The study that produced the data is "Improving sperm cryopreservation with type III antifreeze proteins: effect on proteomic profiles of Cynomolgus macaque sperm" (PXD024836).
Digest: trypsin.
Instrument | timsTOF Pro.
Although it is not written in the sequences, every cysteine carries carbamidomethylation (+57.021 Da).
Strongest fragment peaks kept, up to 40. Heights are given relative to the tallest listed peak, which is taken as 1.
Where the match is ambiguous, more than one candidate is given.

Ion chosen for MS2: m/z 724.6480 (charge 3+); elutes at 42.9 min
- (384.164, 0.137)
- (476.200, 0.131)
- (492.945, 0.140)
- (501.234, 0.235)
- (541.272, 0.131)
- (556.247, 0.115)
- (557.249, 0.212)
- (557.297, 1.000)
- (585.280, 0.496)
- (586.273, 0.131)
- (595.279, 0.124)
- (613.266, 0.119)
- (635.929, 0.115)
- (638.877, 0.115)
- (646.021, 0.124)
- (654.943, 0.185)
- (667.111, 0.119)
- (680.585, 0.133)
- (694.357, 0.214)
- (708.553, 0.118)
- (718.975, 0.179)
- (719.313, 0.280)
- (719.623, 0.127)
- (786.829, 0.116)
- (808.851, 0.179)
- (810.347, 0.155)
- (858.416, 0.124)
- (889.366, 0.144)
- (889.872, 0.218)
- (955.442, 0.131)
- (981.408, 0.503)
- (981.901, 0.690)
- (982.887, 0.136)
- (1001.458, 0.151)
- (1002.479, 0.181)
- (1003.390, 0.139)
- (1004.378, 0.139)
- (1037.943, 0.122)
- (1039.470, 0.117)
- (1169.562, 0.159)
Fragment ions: 557.297 [y5], 694.357 [y6], 1001.458 [y9], 501.234 [y9(2+)], 1169.562 [y11], 585.280 [y11(2+)], 808.851 [y15(2+)], 981.408 [y18(2+)], 1037.943 [y19(2+)], 556.247 [b5], 613.266 [b6], 1003.390 [b9], 718.975 [prec-NH3(3+)], 719.313 [prec-NH3(3+) M+1], 981.901 [y18(2+) M+1]
Peptide matches:
1) PLGQCGCTEPAGSYHPVGER [90%]
Chemical formula: C90H138N28O31S2 | Precursor mass error: -13.9 ppm | Backbone bonds with an ion: 8 of 19 | Neutral mass: 2170.922 Da | Stretches of unproven order: G3-C5, C7-E9, P10-A11, G12-Y14, P16-R20